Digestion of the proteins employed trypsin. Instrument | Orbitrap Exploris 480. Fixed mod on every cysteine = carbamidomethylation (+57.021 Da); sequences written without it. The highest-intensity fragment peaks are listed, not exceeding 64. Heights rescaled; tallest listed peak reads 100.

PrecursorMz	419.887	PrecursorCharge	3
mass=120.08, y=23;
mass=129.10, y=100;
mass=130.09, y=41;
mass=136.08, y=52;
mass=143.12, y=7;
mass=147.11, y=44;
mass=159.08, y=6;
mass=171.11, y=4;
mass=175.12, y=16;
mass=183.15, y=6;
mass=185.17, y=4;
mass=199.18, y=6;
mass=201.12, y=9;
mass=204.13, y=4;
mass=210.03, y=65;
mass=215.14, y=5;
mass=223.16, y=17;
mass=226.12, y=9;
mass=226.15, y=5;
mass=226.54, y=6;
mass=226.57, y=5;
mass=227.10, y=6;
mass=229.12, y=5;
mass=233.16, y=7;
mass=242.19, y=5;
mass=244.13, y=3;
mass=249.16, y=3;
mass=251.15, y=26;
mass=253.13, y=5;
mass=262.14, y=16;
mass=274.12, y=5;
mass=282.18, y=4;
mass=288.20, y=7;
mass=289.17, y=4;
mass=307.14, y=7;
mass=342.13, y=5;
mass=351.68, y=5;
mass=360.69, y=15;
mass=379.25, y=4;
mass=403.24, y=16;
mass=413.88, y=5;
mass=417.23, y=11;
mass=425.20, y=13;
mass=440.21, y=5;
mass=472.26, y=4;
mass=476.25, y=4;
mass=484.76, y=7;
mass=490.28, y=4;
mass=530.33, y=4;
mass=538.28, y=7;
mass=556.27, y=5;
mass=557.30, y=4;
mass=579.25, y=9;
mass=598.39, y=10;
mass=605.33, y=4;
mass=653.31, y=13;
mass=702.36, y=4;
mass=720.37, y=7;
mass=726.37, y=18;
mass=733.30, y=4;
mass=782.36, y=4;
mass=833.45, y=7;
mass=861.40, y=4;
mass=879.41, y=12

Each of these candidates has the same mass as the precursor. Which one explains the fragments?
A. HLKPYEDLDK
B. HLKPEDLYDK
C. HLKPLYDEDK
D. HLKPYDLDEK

B
Number of matched b and y ions: 8 for A, 16 for B, 8 for C and 7 for D.

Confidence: 99%
Ions assigned: 129.10 [y1-H2O], 130.09 [y1-NH3], 136.08 [immonium Y], 147.11 [y1], 201.12 [int. DL-CO], 223.16 [a2], 226.15 [int. KP], 227.10 [int. PE], 229.12 [int. DL], 242.19 [int. LK], 244.13 [y2-H2O], 251.15 [b2], 262.14 [y2], 342.13 [int. PED], 351.68 [b6-H2O 2+], 360.69 [b6 2+], 379.25 [b3], 413.88 [p-H2O 3+], 417.23 [b7 2+], 425.20 [y3], 440.21 [y7 2+], 538.28 [y4], 556.27 [b9 2+], 605.33 [b5], 653.31 [y5], 702.36 [b6-H2O], 720.37 [b6], 733.30 [int. PEDLYD], 782.36 [y6], 833.45 [b7], 861.40 [y7-H2O], 879.41 [y7]